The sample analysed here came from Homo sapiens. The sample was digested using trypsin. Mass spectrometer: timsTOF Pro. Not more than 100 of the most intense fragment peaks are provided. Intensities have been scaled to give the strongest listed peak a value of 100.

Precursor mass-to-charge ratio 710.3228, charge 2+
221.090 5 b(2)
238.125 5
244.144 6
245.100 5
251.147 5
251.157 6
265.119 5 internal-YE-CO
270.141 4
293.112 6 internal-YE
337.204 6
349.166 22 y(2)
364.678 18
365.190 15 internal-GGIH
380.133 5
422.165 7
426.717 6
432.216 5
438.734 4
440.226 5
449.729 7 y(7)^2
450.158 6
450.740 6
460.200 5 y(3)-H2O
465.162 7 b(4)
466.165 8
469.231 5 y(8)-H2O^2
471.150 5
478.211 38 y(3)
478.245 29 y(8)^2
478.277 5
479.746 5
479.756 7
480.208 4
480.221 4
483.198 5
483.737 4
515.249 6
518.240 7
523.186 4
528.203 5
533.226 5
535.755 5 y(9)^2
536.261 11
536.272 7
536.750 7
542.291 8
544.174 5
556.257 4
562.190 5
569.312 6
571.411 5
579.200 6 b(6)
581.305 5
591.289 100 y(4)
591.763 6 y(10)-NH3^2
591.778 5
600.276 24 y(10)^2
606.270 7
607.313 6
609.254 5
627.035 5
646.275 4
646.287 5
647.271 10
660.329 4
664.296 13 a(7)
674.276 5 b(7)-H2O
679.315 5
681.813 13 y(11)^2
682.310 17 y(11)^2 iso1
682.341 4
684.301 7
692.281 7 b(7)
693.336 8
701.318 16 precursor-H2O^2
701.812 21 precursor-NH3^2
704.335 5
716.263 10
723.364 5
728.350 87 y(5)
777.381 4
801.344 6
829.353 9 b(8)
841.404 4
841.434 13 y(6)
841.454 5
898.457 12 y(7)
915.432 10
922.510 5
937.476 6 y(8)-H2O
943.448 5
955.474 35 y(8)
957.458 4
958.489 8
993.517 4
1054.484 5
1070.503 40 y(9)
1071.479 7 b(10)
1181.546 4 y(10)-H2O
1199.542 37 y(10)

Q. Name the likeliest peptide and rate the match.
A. GYEDGGIHLEC(pam)R
Probability correct: 99%

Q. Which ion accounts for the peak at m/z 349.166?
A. The ion at m/z 349.166 is y(2), corresponding to the last 2 residues (CR), charge 1+.